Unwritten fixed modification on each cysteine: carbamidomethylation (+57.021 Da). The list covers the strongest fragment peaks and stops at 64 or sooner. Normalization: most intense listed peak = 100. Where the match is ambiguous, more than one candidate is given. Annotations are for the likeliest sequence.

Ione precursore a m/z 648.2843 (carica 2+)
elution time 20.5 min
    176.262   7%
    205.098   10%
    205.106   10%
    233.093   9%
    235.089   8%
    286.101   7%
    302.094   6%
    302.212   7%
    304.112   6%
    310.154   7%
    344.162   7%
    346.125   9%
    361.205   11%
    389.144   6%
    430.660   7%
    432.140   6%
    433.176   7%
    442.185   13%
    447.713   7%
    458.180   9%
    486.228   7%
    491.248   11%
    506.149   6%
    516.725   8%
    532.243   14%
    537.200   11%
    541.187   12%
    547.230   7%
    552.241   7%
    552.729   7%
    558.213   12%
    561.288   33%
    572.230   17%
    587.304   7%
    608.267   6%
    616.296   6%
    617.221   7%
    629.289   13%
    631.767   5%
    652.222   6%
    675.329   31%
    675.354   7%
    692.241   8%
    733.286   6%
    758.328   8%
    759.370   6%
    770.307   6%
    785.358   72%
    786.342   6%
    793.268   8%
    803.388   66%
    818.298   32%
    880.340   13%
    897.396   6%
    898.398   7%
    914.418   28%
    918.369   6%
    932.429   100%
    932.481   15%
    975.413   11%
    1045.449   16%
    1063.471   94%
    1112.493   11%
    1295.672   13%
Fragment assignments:
- y3 +DVK, 361.205
- y5 +AE, 561.288
- y6 +N, 675.329
- y7 +Q, 803.388
- y8 +E, 932.429
- y9 +M, 1063.471
- y9 2+, 532.243
- b2 +TM, 233.093
- y8-H2O, 914.418
- b3-H2O, 346.125
- a2, 205.098
Call: TMMEQNAEDVK
Match confidence: 0.99
PTMs: none
Molecular formula: C51H86N14O21S2
Calculated monoisotopic mass: 1294.5533 Da
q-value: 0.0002
Measured neutral mass: 1294.554 Da
Order not fixed by the main ion series: T1-M2, A7-E8, D9-K11

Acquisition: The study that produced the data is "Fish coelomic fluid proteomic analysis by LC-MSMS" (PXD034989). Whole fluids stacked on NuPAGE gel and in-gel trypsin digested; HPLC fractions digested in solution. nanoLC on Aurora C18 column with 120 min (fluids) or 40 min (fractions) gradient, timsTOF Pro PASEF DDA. Digestion: trypsin. The instrument used was timsTOF Pro.